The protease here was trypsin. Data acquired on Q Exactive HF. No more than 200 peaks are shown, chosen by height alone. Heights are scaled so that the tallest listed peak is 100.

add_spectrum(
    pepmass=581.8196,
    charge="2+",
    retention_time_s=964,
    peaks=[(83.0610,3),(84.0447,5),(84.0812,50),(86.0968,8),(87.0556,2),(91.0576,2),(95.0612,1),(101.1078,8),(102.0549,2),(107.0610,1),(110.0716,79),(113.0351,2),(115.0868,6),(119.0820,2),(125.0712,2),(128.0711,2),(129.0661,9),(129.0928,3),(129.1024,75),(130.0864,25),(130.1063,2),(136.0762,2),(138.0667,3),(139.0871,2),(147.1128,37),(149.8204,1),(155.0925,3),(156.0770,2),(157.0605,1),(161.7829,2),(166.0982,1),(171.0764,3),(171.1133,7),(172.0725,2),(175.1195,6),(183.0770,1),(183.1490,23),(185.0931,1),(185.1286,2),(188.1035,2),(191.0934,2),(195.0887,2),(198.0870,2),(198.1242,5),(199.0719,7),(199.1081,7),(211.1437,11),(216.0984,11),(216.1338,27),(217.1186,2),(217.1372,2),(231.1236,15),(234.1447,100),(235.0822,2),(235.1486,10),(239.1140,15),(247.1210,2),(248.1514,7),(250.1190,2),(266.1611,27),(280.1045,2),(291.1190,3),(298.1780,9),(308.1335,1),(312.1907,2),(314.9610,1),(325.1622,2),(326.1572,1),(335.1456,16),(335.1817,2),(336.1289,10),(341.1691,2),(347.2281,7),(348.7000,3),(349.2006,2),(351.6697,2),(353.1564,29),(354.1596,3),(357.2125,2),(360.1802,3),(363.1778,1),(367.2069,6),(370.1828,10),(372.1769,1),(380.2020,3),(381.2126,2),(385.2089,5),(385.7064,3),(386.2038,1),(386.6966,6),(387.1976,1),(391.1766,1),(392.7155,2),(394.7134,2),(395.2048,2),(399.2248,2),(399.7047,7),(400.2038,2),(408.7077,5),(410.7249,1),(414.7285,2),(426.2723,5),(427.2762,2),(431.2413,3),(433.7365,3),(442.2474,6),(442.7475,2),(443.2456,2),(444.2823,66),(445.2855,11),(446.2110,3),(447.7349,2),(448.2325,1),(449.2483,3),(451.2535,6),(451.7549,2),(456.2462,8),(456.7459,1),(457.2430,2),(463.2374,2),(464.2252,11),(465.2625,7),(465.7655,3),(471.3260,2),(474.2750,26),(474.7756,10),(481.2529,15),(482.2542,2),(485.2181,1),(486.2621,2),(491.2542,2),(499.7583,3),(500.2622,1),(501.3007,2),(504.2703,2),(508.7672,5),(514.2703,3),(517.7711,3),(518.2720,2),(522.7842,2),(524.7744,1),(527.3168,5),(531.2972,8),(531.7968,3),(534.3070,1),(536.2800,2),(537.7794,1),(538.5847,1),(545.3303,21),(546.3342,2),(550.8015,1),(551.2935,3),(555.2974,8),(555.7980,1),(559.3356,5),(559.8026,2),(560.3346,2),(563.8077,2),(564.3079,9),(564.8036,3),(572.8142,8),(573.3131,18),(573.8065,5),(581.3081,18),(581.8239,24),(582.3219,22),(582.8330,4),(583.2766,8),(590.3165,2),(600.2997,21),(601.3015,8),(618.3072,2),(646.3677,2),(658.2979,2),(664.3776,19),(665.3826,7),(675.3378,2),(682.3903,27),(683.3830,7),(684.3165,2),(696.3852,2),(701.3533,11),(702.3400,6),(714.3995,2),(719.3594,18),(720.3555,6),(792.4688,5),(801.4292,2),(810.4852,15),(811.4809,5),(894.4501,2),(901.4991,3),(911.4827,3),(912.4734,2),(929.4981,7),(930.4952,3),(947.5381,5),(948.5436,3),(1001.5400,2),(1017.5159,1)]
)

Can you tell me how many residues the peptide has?
A total of 10 residues.

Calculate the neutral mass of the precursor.
Taking the proton mass 1.00728 off the m/z and then multiplying by 2 gives 1161.625 Da.

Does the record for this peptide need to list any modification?
No modification to report.

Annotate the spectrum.
y1 +K 147.1128
y2 +S 234.1447
y3 +I 347.2281
y4 +P 444.2823
y5 +T 545.3303
y6 +H 682.3903
y7 +K 810.4852
y8 +H 947.5381
y8++ 474.2750
y9++ +N 531.2972
b2 +TN 216.0984
b3 +H 353.1564
b4 +K 481.2529
b5 +H 618.3072
b6 +T 719.3594
b6++ 360.1802
b7++ +P 408.7077
b8 +I 929.4981
b9++ +S 508.7672
y1-H2O 129.1024
y1-NH3 130.0864
y2-H2O 216.1338
y2-NH3 217.1186
y4-H2O 426.2723
y5-H2O 527.3168
y6-H2O 664.3776
y7-H2O 792.4688
y9-NH3++ 522.7842
b2-H2O 198.0870
b2-NH3 199.0719
b3-H2O 335.1456
b3-NH3 336.1289
b4-H2O 463.2374
b4-NH3 464.2252
b5-H2O 600.2997
b6-H2O 701.3533
b6-NH3 702.3400
b6-NH3++ 351.6697
b7-H2O++ 399.7047
b8-H2O 911.4827
b8-NH3 912.4734
b8-H2O++ 456.2462
b9-H2O++ 499.7583
a2 188.1035
a3 325.1622
a5 590.3165
a8 901.4991
prec-H2O++ 572.8142
prec-NH3++ 573.3131
prec++ 581.8239
int(TP-CO) 171.1133
int(PI-CO) 183.1490
int(TP) 199.1081
int(PI) 211.1437
int(HT) 239.1140
int(HK) 266.1611
int(PIS) 298.1780
int(TPI) 312.1907
int(KHT-H2O) 349.2006
int(KHT) 367.2069
int(NHK) 380.2020
int(TPIS) 399.2248
int(HTPI) 449.2483
int(HKHT) 504.2703
immonium K-NH3 84.0812
immonium L/I 86.0968
immonium N 87.0556
immonium K 101.1078
immonium H 110.0716
y1-H2O 13C 130.1063
y2-H2O 13C 217.1372
y2 13C 235.1486
b3 13C 354.1596
b7-H2O++ 13C 400.2038
y4-H2O 13C 427.2762
y4 13C 445.2855
b8-H2O++ 13C 456.7459
b8-H2O++ 13C2 457.2430
y8++ 13C 474.7756
b4 13C 482.2542
b9-H2O++ 13C 500.2622
y9++ 13C 531.7968
y5 13C 546.3342
prec++ 13C 582.3219
b5-H2O 13C 601.3015
y6-H2O 13C 665.3826
b8 13C 930.4952
y8 13C 948.5436

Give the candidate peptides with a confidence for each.
TNHKHTPISK
ID confidence: very high, 99%

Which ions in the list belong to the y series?
y1, y2, y3, y4, y5, y6, y7, y8 and y9.

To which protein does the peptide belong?
Histone-lysine N-methyltransferase, H3 lysine-79 specific (DOT1, Q04089), residues 140 to 149.

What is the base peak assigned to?
For m/z 234.1447, the assignment is y2: the last 2 residues (SK), charge 1+.

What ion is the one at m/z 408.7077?
The signal at m/z 408.7077 is annotated b7++: the first 7 residues (TNHKHTP), charge 2+.